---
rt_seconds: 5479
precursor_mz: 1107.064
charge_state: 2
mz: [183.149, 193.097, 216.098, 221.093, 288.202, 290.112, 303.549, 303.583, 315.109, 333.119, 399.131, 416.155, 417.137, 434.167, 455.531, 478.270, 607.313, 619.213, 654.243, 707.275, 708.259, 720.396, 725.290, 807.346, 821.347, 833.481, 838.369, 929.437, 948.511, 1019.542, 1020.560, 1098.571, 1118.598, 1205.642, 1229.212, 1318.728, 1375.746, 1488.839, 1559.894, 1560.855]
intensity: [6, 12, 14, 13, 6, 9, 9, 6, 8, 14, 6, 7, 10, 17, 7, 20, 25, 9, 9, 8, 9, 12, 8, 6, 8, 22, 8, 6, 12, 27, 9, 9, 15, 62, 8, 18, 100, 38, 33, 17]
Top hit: GYTNW[+31.9898]AIGLSVADLIESMLK 0.85
Elemental formula: C99H157N23O32S
Theoretical neutral mass: 2212.1086 Da
Bond coverage: 13 of 19
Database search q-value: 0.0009
Fragment ions:
478.270: y4
607.313: y5 +E
720.396: y6 +I
833.481: y7 +L
948.511: y8 +D
1019.542: y9 +A
1118.598: y10 +V
1205.642: y11 +S
1318.728: y12 +L
1375.746: y13 +G
1488.839: y14 +I
1559.894: y15 +A
221.093: b2 +GY
654.243: b5 +TNW[+31.9898]
725.290: b6 +A
838.369: b7 +I
707.275: b6-H2O
708.259: b6-NH3
821.347: b7-NH3
193.097: a2
216.098: internal-TN
290.112: internal-W[+31.9898]A
333.119: internal-NW[+31.9898]
416.155: internal-TNW[+31.9898]-H2O
434.167: internal-TNW[+31.9898]

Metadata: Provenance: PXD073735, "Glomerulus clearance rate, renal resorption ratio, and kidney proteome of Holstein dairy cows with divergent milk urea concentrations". Species: Bos taurus. Conditions of this sample: strain: German Holstein; material: kidney cortex and medulla; medium: total mixed ration, 15% crude protein. The digest was prepared with trypsin. The spectra were recorded on Q Exactive HF.